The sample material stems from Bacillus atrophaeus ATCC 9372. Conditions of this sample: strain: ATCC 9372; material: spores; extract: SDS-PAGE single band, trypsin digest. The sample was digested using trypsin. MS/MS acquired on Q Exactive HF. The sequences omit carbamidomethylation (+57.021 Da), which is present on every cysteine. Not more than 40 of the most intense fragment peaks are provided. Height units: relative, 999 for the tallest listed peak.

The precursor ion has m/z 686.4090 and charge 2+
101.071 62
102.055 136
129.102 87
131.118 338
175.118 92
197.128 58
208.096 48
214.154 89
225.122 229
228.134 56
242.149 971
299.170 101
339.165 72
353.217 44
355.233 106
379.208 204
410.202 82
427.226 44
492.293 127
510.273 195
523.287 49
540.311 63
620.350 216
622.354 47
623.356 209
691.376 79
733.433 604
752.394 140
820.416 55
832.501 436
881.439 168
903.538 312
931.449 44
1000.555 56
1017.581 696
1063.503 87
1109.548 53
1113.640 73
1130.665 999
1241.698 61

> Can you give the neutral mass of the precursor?
1370.803 Da, found by subtracting 1.00728 from the m/z and multiplying the difference by 2.

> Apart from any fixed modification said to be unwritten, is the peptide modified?
No, there is none to report.

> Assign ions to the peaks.
175.12 = y1, 379.21 = y3, 492.29 = y4, 620.35 = y5, 733.43 = y6, 832.50 = y7, 903.54 = y8, 1017.58 = y9, 1130.67 = y10, 242.15 = b2, 355.23 = b3, 540.31 = b5, 1000.56 = y9-NH3, 1113.64 = y10-NH3, 1241.70 = y11-NH3, 225.12 = b2-NH3, 523.29 = b5-NH3, 622.35 = b6-NH3, 214.15 = a2, 228.13 = internal-LN, 299.17 = internal-LNA, 427.23 = internal-QLNA, 101.07 = Q immonium

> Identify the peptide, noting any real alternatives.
{"IQLNAVLQIGFR": "99%"}

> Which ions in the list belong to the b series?
b2, b3 and b5.

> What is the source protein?
Spore peptidoglycan hydrolase (BATR1942_18690, A0ABN3ZFU9), residues 76 to 87.

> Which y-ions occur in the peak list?
y1, y3, y4, y5, y6, y7, y8, y9 and y10.

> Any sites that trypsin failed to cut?
Zero missed sites.